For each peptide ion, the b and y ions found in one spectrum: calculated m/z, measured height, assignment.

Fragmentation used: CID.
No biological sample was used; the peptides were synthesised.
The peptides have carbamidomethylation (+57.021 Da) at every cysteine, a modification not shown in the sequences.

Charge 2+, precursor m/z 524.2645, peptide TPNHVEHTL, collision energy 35
199.11 ... 50 [b2]
233.15 ... 190 [y2]
368.19 ... 80 [y6++]
370.21 ... 110 [y3]
408.19 ... 400 [b7++]
425.21 ... 540 [y7++]
450.21 ... 520 [b4]
458.72 ... 1000 [b8++]
473.74 ... 230 [y8++]
499.25 ... 90 [y4]
549.28 ... 110 [b5]
598.32 ... 120 [y5]
678.32 ... 130 [b6]
735.38 ... 120 [y6]
815.38 ... 280 [b7]
849.42 ... 70 [y7]

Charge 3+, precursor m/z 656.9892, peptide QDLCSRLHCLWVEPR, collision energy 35
244.09 ... 19 [b2]
272.17 ... 1000 [y2]
357.18 ... 38 [b3]
401.21 ... 76 [y3]
480.24 ... 76 [y7++]
500.28 ... 302 [y4]
505.75 ... 113 [b8++]
548.77 ... 94 [y8++]
585.76 ... 113 [b9++]
604.24 ... 38 [b5]
605.31 ... 57 [y9++]
642.30 ... 208 [b10++]
683.36 ... 57 [y10++]
686.36 ... 490 [y5]
726.88 ... 264 [y11++]
735.34 ... 170 [b11++]
760.34 ... 19 [b6]
784.88 ... 151 [b12++]
799.45 ... 283 [y6]
806.90 ... 226 [y12++]
849.40 ... 887 [b13++]
863.44 ... 434 [y13++]
873.42 ... 57 [b7]
897.92 ... 19 [b14++]
920.95 ... 113 [y14++]
959.48 ... 245 [y7]
1010.48 ... 57 [b8]
1096.54 ... 19 [y8]

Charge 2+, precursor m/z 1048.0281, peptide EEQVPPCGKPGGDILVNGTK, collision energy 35
387.15 ... 20 [b3]
419.22 ... 30 [y4]
486.22 ... 20 [b4]
518.29 ... 10 [y5]
631.38 ... 20 [y6]
708.37 ... 20 [y14++]
744.46 ... 90 [y7]
756.90 ... 20 [y15++]
805.42 ... 1000 [y16++]
840.36 ... 20 [b7]
854.96 ... 70 [y17++]
897.38 ... 10 [b8]
918.99 ... 20 [y18++]
974.98 ... 20 [b19++]
983.51 ... 30 [y19++]
1025.47 ... 20 [b9]
1070.58 ... 260 [y11]
1198.68 ... 20 [y12]
1255.70 ... 40 [y13]
1351.59 ... 70 [b13]
1415.73 ... 20 [y14]
1464.68 ... 10 [b14]
1512.78 ... 70 [y15]
1577.76 ... 20 [b15]
1609.84 ... 420 [y16]
1676.83 ... 30 [b16]
1708.91 ... 10 [y17]

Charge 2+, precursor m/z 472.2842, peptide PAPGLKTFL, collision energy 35
169.10 ... 170 [b2]
279.17 ... 20 [y2]
323.17 ... 10 [b4]
388.24 ... 1000 [y7++]
406.74 ... 30 [b8++]
423.76 ... 40 [y8++]
436.26 ... 40 [b5]
508.31 ... 20 [y4]
564.35 ... 20 [b6]
678.42 ... 30 [y6]
775.47 ... 750 [y7]
812.47 ... 30 [b8]
846.51 ... 20 [y8]

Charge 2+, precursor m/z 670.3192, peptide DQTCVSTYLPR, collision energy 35
244.09 ... 182 [b2]
272.17 ... 891 [y2]
345.14 ... 91 [b3]
385.26 ... 854 [y3]
505.17 ... 109 [b4]
548.32 ... 491 [y4]
604.24 ... 400 [b5]
612.81 ... 36 [y10++]
649.37 ... 309 [y5]
691.27 ... 91 [b6]
736.40 ... 1000 [y6]
792.32 ... 73 [b7]
835.47 ... 382 [y7]
955.38 ... 455 [b8]
995.50 ... 418 [y8]
1068.47 ... 982 [b9]
1096.55 ... 545 [y9]
1165.52 ... 55 [b10]

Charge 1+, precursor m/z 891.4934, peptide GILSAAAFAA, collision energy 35
371.23 ... 20 [b4]
450.23 ... 10 [y5]
513.30 ... 50 [b6]
521.27 ... 30 [y6]
584.34 ... 160 [b7]
608.30 ... 20 [y7]
721.39 ... 80 [y8]
731.41 ... 610 [b8]
802.45 ... 1000 [b9]
834.47 ... 20 [y9]

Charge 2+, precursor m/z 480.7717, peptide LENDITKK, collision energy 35
147.11 ... 30 [y1]
243.13 ... 360 [b2]
275.21 ... 40 [y2]
357.18 ... 40 [b3]
359.71 ... 230 [y6++]
376.26 ... 130 [y3]
407.72 ... 20 [b7++]
424.23 ... 240 [y7++]
472.20 ... 380 [b4]
489.34 ... 140 [y4]
585.29 ... 70 [b5]
604.37 ... 110 [y5]
686.34 ... 40 [b6]
718.41 ... 1000 [y6]
814.43 ... 30 [b7]
847.45 ... 120 [y7]

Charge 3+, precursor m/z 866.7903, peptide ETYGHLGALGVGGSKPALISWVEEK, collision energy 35
276.16 ... 40 [y2]
379.68 ... 20 [b7++]
389.19 ... 70 [y6++]
394.16 ... 10 [b3]
405.20 ... 40 [y3]
415.20 ... 10 [b8++]
451.18 ... 10 [b4]
471.74 ... 30 [b9++]
500.25 ... 30 [b10++]
502.28 ... 30 [y8++]
504.27 ... 50 [y4]
549.78 ... 30 [b11++]
578.29 ... 20 [b12++]
586.32 ... 80 [y10++]
588.24 ... 80 [b5]
606.80 ... 20 [b13++]
650.32 ... 100 [b14++]
690.35 ... 40 [y5]
693.89 ... 50 [y12++]
701.33 ... 170 [b6]
714.37 ... 40 [b15++]
722.40 ... 70 [y13++]
750.91 ... 210 [y14++]
758.35 ... 80 [b7]
762.89 ... 60 [b16++]
777.38 ... 210 [y6]
798.41 ... 80 [b17++]
800.44 ... 110 [y15++]
829.38 ... 310 [b8]
854.95 ... 1000 [b18++]
885.49 ... 110 [y17++]
890.46 ... 130 [y7]
911.50 ... 90 [b19++]
921.01 ... 130 [y18++]
942.47 ... 110 [b9]
949.52 ... 980 [y19++]
955.01 ... 60 [b20++]
999.49 ... 70 [b10]
1003.55 ... 110 [y8]
1006.06 ... 630 [y20++]
1048.05 ... 90 [b21++]
1074.58 ... 190 [y9]
1097.59 ... 110 [b22++]
1098.56 ... 150 [b11]
1103.10 ... 130 [y22++]
1155.58 ... 90 [b12]
1162.11 ... 60 [b23++]
1171.64 ... 880 [y10]
1184.64 ... 140 [y23++]
1212.60 ... 80 [b13]
1226.63 ... 110 [b24++]
1235.16 ... 50 [y24++]
1299.63 ... 100 [b14]
1386.76 ... 20 [y12]
1427.73 ... 30 [b15]
1500.81 ... 20 [y14]

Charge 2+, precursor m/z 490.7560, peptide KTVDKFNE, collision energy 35
148.06 ... 26 [y1]
230.15 ... 51 [b2]
262.10 ... 103 [y2]
329.22 ... 51 [b3]
409.17 ... 346 [y3]
417.23 ... 141 [b7++]
426.71 ... 205 [y7++]
444.25 ... 205 [b4]
537.27 ... 154 [y4]
572.34 ... 90 [b5]
652.29 ... 167 [y5]
719.41 ... 77 [b6]
751.36 ... 397 [y6]
833.45 ... 26 [b7]
852.41 ... 1000 [y7]